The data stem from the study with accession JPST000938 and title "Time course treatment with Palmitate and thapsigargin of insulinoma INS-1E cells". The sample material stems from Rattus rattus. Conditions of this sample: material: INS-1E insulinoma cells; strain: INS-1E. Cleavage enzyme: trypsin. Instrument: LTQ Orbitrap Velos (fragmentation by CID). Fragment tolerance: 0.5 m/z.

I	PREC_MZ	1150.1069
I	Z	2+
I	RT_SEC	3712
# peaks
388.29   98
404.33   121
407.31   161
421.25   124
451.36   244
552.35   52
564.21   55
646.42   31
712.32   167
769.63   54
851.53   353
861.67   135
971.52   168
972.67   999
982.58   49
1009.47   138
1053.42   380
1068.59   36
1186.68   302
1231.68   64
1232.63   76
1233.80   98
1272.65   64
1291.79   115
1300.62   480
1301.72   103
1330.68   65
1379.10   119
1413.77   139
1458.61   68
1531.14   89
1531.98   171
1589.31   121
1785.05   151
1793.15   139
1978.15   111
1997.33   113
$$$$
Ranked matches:
#1 (itraq8)-TTDFSDFLSIVGC(cam)TK(itraq8) (prob. 99%)
Modifications: an iTRAQ 8-plex tag on the N-terminus, carbamidomethylation on C13 and an iTRAQ 8-plex tag on K15
Elemental formula: C88[13C]14H163N23[15N]2O32S
Calculated monoisotopic mass: 2298.2027 Da
Error: -1.5 ppm
Intensity explained: 34%
Cleavages seen: 6 of 14
From protein: Cysteine and histidine-rich domain-containing protein 1 (Chordc1, D4A4T9)
Residues: 47-61
Neutral mass: 2298.199 Da
Residues whose order the peaks leave open: T1-T2, D3-D6, F7-L8, S9-G12
Identified fragments: 451.36 (y1+); 552.35 (y2+); 712.32 (y3+); 851.53 (y5-NH3+); 971.52 (b6+); 1068.59 (y7+); 1231.68 (b8+); 1300.62 (b9-H2O+); 1301.72 (b9-H2O+ isotope); 1413.77 (b10-H2O+); 1531.14 (y11+ or b11+); 1793.15 (y13+)